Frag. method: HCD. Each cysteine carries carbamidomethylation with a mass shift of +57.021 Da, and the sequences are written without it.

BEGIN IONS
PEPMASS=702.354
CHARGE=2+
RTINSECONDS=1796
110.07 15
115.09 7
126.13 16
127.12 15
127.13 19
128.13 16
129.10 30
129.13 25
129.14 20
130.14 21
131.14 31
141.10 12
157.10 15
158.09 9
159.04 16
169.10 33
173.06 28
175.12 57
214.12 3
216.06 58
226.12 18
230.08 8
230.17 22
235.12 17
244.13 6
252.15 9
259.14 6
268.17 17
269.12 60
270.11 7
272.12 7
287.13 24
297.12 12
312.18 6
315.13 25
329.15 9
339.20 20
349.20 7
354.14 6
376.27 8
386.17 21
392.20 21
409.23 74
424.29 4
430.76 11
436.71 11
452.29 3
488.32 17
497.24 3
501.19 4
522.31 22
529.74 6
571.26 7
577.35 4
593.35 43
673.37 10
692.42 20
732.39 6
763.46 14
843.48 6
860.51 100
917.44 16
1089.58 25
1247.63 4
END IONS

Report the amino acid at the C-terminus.
R, arginine.

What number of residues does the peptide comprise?
The peptide has 14 residues.

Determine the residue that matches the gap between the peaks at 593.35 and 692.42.
gap=99.07; residue=valine (V); residue mass=99.07

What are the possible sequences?
(carb)-DGVGGDPAVALPHR
Assignment confidence: confident

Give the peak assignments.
{"110.07": "immonium H", "129.10": "int(GV-28)", "141.10": "int(PA-28)", "157.10": "int(GV)", "158.09": "y1-17", "159.04": "b1", "169.10": "int(PA)", "173.06": "int(GD)", "175.12": "y1", "214.12": "int(GVG)", "216.06": "b2", "230.08": "int(GGD)", "235.12": "int(PH)", "268.17": "int(PAV)", "270.11": "int(GDP)", "287.13": "a3", "297.12": "b3-18", "312.18": "y2", "315.13": "b3", "329.15": "int(VGGD)", "339.20": "int(PAVA)", "354.14": "b4-18", "392.20": "y3-17", "409.23": "y3", "430.76": "y8(2+)", "452.29": "int(PAVAL)", "522.31": "y4", "593.35": "y5", "692.42": "y6", "763.46": "y7", "843.48": "y8-17", "860.51": "y8", "1089.58": "y11"}

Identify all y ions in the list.
y1, y2, y3, y4, y5, y6, y7, y8 and y11.